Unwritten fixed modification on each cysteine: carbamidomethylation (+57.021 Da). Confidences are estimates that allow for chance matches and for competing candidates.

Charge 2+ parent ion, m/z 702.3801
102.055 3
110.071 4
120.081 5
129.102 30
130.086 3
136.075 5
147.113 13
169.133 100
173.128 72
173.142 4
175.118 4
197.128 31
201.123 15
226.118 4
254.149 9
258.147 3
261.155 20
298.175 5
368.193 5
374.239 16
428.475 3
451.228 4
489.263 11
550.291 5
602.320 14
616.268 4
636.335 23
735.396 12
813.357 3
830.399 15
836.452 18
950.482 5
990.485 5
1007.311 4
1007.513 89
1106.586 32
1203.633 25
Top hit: SLPVGNTVFDLNK
Confidence: confident, 99%
Mods: none | Precursor error: +0.0 ppm | Bonds covered: 10 of 12 | Stretches of unproven order: S1-L2, G5-N6
Ions assigned: 120.081 is F immonium, 129.102 is y1-18, 130.086 is y1-17, 147.113 is y1, 169.133 is internal PV-28, 173.128 is a2, 197.128 is internal PV, 201.123 is b2, 254.149 is internal PVG, 261.155 is y2, 298.175 is b3, 368.193 is internal PVGN, 374.239 is y3, 489.263 is y4, 550.291 is b6-18, 602.320 is y11(2+), 636.335 is y5, 735.396 is y6, 836.452 is y7, 990.485 is y9-17, 1007.513 is y9, 1106.586 is y10, 1203.633 is y11

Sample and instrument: The proteins underwent trypsin digestion. Which instrument? Q Exactive Plus.